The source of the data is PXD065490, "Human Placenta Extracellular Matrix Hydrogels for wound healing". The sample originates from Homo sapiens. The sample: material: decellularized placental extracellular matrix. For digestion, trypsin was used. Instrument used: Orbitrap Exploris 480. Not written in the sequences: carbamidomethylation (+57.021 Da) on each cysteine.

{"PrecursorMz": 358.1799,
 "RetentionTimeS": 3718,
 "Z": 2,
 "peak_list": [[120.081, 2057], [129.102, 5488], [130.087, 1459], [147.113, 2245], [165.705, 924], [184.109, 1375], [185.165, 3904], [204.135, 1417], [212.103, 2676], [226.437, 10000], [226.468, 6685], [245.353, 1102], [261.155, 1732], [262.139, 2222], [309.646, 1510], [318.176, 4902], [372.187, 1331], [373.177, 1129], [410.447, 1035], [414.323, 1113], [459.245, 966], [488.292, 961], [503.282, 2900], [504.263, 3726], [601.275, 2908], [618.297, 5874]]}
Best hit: PNWGGGK
P(correct): 0.99
Could also be: none close
Modifications: none | Explained intensity: 47% | Bond coverage: 6 of 6 | From protein: Cysteine and glycine-rich protein 1 (CSRP1, P21291) | Position in protein: 2-8 | Order taken from the database: none
Identified fragments:
m/z 147.113: y1
m/z 204.135: y2
m/z 261.155: y3
m/z 318.176: y4
m/z 504.263: y5
m/z 618.297: y6
m/z 212.103: b2
m/z 129.102: y1-H2O
m/z 130.087: y1-NH3
m/z 601.275: y6-NH3
m/z 184.109: a2